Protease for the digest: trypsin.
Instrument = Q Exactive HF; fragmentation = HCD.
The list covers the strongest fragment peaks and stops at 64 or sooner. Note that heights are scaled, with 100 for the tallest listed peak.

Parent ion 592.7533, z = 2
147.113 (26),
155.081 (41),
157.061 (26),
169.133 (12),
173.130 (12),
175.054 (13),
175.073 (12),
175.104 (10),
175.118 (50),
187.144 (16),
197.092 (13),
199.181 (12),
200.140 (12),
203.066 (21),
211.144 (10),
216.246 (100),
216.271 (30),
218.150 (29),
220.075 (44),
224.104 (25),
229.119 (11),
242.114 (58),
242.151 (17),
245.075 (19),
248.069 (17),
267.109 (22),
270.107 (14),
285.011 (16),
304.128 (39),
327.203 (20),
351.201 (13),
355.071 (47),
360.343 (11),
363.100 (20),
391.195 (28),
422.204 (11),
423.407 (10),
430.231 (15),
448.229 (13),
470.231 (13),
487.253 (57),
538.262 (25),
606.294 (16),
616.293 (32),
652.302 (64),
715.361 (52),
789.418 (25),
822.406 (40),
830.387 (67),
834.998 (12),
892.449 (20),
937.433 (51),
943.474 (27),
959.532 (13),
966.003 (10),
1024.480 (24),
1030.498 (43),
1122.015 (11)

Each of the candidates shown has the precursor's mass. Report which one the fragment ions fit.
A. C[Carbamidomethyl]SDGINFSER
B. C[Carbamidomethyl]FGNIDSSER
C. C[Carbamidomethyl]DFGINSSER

Answer: A (C[Carbamidomethyl]SDGINFSER). The b and y ion matches total 9 for A, 3 for B and 3 for C.

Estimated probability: 99%
Peak assignments: 175.12 y1; 220.08 a2; 248.07 b2; 363.10 b3; 391.20 y3; 538.26 y4; 652.30 y5; 822.41 y7; 937.43 y8; 1024.48 y9